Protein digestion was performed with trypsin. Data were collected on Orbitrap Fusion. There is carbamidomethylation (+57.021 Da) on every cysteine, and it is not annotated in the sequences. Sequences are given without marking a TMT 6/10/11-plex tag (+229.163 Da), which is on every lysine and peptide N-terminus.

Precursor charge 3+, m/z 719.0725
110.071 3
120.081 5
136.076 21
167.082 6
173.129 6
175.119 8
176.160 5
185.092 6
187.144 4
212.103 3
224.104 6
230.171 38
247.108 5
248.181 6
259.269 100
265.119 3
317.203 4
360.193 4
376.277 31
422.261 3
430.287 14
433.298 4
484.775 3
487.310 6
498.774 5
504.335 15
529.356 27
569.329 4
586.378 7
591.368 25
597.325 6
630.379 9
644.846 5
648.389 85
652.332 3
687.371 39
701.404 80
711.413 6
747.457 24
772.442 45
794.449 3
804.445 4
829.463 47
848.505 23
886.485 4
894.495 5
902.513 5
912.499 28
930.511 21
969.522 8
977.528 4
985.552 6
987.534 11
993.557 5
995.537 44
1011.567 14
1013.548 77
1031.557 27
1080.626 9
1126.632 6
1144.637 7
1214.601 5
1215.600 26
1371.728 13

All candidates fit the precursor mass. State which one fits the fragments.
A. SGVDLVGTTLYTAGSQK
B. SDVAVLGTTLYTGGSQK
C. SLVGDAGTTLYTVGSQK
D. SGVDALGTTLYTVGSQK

Option C. The matched b and y ions number 6 for A, 7 for B, 17 for C and 13 for D.

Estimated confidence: almost certain
What each peak is: 376.277 y(1)+; 504.335 y(2)+; 591.368 y(3)+; 648.389 y(4)+; 747.457 y(5)+; 848.505 y(6)+; 1011.567 y(7)+; 317.203 b(1)+; 430.287 b(2)+; 529.356 b(3)+; 586.378 b(4)+; 701.404 b(5)+; 772.442 b(6)+; 829.463 b(7)+; 930.511 b(8)+; 1031.557 b(9)+; 1144.637 b(10)+; 487.310 y(2)-NH3+; 630.379 y(4)-H2O+; 993.557 y(7)-H2O+; 912.499 b(8)-H2O+; 1013.548 b(9)-H2O+; 1126.632 b(10)-H2O+; 902.513 a(8)+; 247.108 int. YT-H2O; 265.119 int. YT; 136.076 imm. Y; 230.171 tag ion